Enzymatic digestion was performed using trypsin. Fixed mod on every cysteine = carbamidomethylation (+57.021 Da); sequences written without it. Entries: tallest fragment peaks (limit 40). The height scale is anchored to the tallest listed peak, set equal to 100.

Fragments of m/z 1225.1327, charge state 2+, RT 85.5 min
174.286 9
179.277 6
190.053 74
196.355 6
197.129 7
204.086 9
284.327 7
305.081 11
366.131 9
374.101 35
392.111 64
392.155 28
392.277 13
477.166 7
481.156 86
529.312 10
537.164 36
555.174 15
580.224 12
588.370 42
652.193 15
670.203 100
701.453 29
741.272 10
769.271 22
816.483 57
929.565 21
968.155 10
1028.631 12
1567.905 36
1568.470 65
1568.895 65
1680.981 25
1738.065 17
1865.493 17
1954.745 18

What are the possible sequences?
[Acetyl]-M[Oxidation]DSYDVITNQPVVIDIGTGILK
Assignment confidence: firm

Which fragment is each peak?
588.37 y6, 701.45 y7, 816.48 y8, 929.57 y9, 1028.63 y10, 1567.91 y15, 1680.98 y16, 190.05 b1, 305.08 b2, 392.11 b3, 555.17 b4, 670.20 b5, 769.27 b6, 374.10 b3-H2O, 537.16 b4-H2O, 652.19 b5-H2O, 741.27 a6, 197.13 internal PV, 366.13 internal DSY, 481.16 internal DSYD

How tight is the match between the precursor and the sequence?
The error is +2.1 ppm, given a calculated m/z of 1225.1302.